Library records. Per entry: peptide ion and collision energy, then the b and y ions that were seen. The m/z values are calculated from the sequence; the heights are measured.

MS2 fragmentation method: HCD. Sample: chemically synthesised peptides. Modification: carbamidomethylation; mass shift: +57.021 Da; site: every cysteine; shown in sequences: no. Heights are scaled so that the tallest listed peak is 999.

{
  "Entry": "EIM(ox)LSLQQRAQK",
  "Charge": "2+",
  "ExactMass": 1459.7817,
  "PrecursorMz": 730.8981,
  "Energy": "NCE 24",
  "mass_to_charge": [147.113, 243.134, 275.171, 346.208, 390.169, 479.775, 502.310, 503.253, 536.317, 590.285, 609.835, 630.368, 657.845, 666.377, 758.427, 871.511, 958.543, 1071.627, 1115.588, 1186.625, 1218.662, 1314.683],
  "h": [222, 138, 99, 116, 522, 77, 156, 99, 143, 99, 999, 309, 113, 283, 519, 451, 866, 490, 92, 127, 153, 173],
  "ion": ["y1", "b2", "y2", "y3", "b3", "y8++", "y4", "b4", "y9++", "b5", "y10++", "y5", "b11++", "y11++", "y6", "y7", "y8", "y9", "b9", "b10", "y10", "b11"]
}

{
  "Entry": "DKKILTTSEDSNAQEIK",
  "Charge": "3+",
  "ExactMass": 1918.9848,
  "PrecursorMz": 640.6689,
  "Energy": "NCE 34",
  "mass_to_charge": [147.113, 244.129, 260.197, 372.224, 389.239, 485.308, 517.298, 566.298, 588.335, 598.392, 699.440, 702.378, 789.410, 800.488, 904.437, 1033.480, 1120.512, 1221.559],
  "h": [613, 238, 516, 216, 245, 393, 270, 141, 507, 269, 176, 428, 591, 109, 999, 346, 292, 50],
  "ion": ["y1", "b2", "y2", "b3", "y3", "b4", "y4", "b10++", "y5", "b5", "b6", "y6", "y7", "b7", "y8", "y9", "y10", "y11"]
}

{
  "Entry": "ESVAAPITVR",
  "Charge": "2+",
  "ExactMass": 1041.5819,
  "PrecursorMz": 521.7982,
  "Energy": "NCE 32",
  "mass_to_charge": [175.119, 217.082, 274.187, 293.190, 316.150, 328.708, 375.235, 387.187, 458.225, 488.319, 585.372, 656.409, 727.446, 826.515, 913.547],
  "h": [49, 79, 14, 160, 53, 27, 51, 31, 4, 34, 999, 394, 588, 116, 19],
  "ion": ["y1", "b2", "y2", "y5++", "b3", "y6++", "y3", "b4", "b5", "y4", "y5", "y6", "y7", "y8", "y9"]
}

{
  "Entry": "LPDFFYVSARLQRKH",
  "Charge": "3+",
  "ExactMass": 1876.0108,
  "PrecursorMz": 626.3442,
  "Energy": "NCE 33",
  "mass_to_charge": [156.077, 211.144, 326.171, 454.780, 498.297, 547.831, 629.362, 702.897, 776.431, 833.944, 882.471],
  "h": [610, 84, 67, 27, 72, 153, 481, 610, 779, 999, 548],
  "ion": ["y1", "b2", "b3", "y7++", "y8++", "y9++", "y10++", "y11++", "y12++", "y13++", "y14++"]
}

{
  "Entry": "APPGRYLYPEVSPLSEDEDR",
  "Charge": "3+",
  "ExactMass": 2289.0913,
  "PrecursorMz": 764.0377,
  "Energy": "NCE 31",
  "mass_to_charge": [169.097, 175.119, 266.150, 290.146, 321.672, 378.214, 419.188, 432.191, 459.745, 479.272, 480.717, 508.272, 524.233, 534.215, 572.793, 622.327, 642.336, 663.258, 665.843, 686.815, 714.370, 750.290, 755.420, 863.374, 918.483, 960.427, 1012.982, 1047.459, 1061.508, 1144.579, 1146.527, 1243.647, 1275.570, 1330.679, 1372.623, 1535.686],
  "h": [587, 308, 13, 120, 10, 81, 210, 9, 151, 28, 560, 95, 155, 135, 322, 72, 22, 122, 52, 98, 16, 510, 166, 274, 498, 999, 35, 552, 777, 301, 228, 86, 75, 85, 121, 17],
  "ion": ["b2", "y1", "b3", "y2", "b6++", "b7++", "y3", "y7++", "b8++", "b5", "y8++", "b9++", "y9++", "y4", "b10++", "b11++", "b6", "y5", "b12++", "y12++", "b13++", "y6", "b7", "y7", "b8", "y8", "y17++", "y9", "y18++", "b10", "y10", "b11", "y11", "b12", "y12", "y13"]
}

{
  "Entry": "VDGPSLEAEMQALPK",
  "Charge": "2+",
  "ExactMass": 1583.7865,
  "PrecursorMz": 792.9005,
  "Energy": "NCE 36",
  "mass_to_charge": [147.113, 215.103, 244.166, 272.124, 357.250, 369.177, 428.287, 444.236, 556.345, 687.386, 816.428, 887.466, 898.415, 1016.508, 1129.592, 1216.624],
  "h": [200, 108, 999, 95, 190, 15, 146, 26, 83, 140, 114, 312, 22, 324, 107, 93],
  "ion": ["y1", "b2", "y2", "b3", "y3", "b4", "y4", "y8++", "y5", "y6", "y7", "y8", "b9", "y9", "y10", "y11"]
}

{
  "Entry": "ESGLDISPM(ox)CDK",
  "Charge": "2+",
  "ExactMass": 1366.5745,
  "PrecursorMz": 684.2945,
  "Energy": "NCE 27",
  "mass_to_charge": [147.113, 217.082, 262.140, 274.103, 387.187, 422.170, 502.214, 547.746, 569.206, 576.257, 615.298, 666.259, 702.330, 753.291, 866.375, 981.402, 1094.486, 1151.507, 1238.539],
  "h": [24, 59, 28, 157, 43, 75, 107, 12, 44, 19, 59, 636, 27, 999, 340, 606, 40, 122, 12],
  "ion": ["y1", "b2", "y2", "b3", "b4", "y3", "b5", "y9++", "y4", "y10++", "b6", "y5", "b7", "y6", "y7", "y8", "y9", "y10", "y11"]
}

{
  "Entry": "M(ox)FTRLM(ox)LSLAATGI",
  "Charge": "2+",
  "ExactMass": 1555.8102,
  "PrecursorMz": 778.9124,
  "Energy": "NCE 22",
  "mass_to_charge": [132.102, 189.123, 290.171, 295.111, 361.208, 432.245, 463.235, 506.751, 545.329, 552.260, 563.293, 598.812, 632.361, 634.331, 665.344, 684.854, 713.365, 745.445, 812.379, 925.463, 1012.495, 1125.579, 1161.666, 1196.617, 1267.654, 1368.701, 1425.723],
  "h": [37, 76, 435, 16, 206, 141, 28, 88, 58, 20, 252, 999, 56, 789, 57, 691, 119, 35, 82, 155, 110, 265, 14, 326, 418, 15, 19],
  "ion": ["y1", "y2", "y3", "b2", "y4", "y5", "b7++", "b8++", "y6", "b4", "b9++", "b10++", "y7", "b11++", "b5", "b12++", "b13++", "y8", "b6", "b7", "b8", "b9", "y11", "b10", "b11", "b12", "b13"]
}

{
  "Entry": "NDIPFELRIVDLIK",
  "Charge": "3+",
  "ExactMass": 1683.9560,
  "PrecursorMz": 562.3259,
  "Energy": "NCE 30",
  "mass_to_charge": [147.113, 230.077, 260.197, 343.161, 373.281, 485.326, 488.308, 549.848, 623.382, 671.908, 728.450, 785.964, 969.646, 1098.688, 1245.757],
  "h": [84, 268, 33, 123, 65, 26, 9, 14, 44, 999, 132, 46, 7, 7, 3],
  "ion": ["y1", "b2", "y2", "b3", "y3", "y8++", "y4", "y9++", "y10++", "y11++", "y12++", "y13++", "y8", "y9", "y10"]
}

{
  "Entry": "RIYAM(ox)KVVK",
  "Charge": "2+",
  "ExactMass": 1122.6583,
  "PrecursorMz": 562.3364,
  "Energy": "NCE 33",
  "mass_to_charge": [147.113, 246.181, 439.749, 489.284, 651.328, 779.423, 878.492, 977.560],
  "h": [999, 591, 573, 323, 381, 518, 439, 259],
  "ion": ["y1", "y2", "b7++", "b8++", "b5", "b6", "b7", "b8"]
}

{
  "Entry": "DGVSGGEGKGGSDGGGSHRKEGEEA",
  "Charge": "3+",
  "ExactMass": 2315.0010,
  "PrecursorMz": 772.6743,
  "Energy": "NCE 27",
  "mass_to_charge": [173.056, 272.124, 359.156, 416.178, 473.199, 602.242, 607.281, 662.299, 708.311, 736.822, 765.332, 787.358, 829.380, 857.891, 891.909, 922.412, 950.923, 956.431, 979.433, 1022.949, 1049.463, 1103.460],
  "h": [66, 256, 111, 33, 24, 53, 530, 24, 33, 40, 336, 31, 82, 315, 33, 67, 146, 36, 452, 999, 27, 134],
  "ion": ["b2", "b3", "b4", "b5", "b6", "b7", "y12++", "y6", "y14++", "y15++", "y16++", "b9", "y17++", "y18++", "b20++", "y19++", "y20++", "b21++", "y21++", "y22++", "b23++", "b13"]
}

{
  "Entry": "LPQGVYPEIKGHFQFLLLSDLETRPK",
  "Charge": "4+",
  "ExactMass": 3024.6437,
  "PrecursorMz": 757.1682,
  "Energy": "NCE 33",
  "mass_to_charge": [147.113, 211.144, 244.166, 339.203, 372.224, 396.224, 400.267, 429.738, 473.254, 489.598, 495.293, 501.314, 529.796, 532.284, 581.307, 586.338, 615.340, 619.002, 630.357, 642.880, 658.356, 660.359, 714.741, 733.893, 743.441, 755.409, 790.106, 797.922, 799.439, 844.460, 853.977, 858.468, 871.457, 884.451, 896.490, 922.507, 927.999, 945.500, 951.018, 984.541, 997.535, 1015.065, 1058.584, 1142.112, 1171.668, 1184.655, 1198.654, 1266.187, 1284.752, 1319.711, 1431.821, 1559.879],
  "h": [56, 170, 116, 56, 73, 90, 68, 74, 113, 15, 193, 456, 90, 139, 186, 33, 74, 60, 519, 14, 171, 42, 23, 51, 456, 14, 44, 109, 28, 45, 38, 512, 254, 114, 40, 32, 212, 999, 26, 80, 30, 65, 491, 14, 211, 83, 80, 22, 70, 17, 25, 14],
  "ion": ["y1", "b2", "y2", "b3", "y6++", "b4", "y3", "y7++", "y8++", "b13+++", "b5", "y4", "y9++", "b14+++", "b15+++", "y10++", "y15+++", "b16+++", "y5", "y11++", "b6", "b12++", "y18+++", "b13++", "y6", "b7", "y20+++", "b14++", "b21+++", "y21+++", "y14++", "y7", "b15++", "b8", "y23+++", "y15++", "b16++", "y8", "y16++", "b17++", "b9", "y17++", "y9", "b20++", "y10", "y20++", "b21++", "y21++", "y11", "b12", "y12", "y13"]
}

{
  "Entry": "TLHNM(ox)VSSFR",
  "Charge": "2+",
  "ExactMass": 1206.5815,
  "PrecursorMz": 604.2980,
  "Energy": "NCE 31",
  "mass_to_charge": [175.119, 215.139, 352.198, 409.219, 466.241, 496.251, 497.232, 553.774, 613.276, 742.355, 856.398, 993.457],
  "h": [125, 44, 184, 29, 27, 93, 999, 48, 31, 112, 299, 106],
  "ion": ["y1", "b2", "b3", "y3", "b4", "y4", "y8++", "y9++", "b5", "y6", "y7", "y8"]
}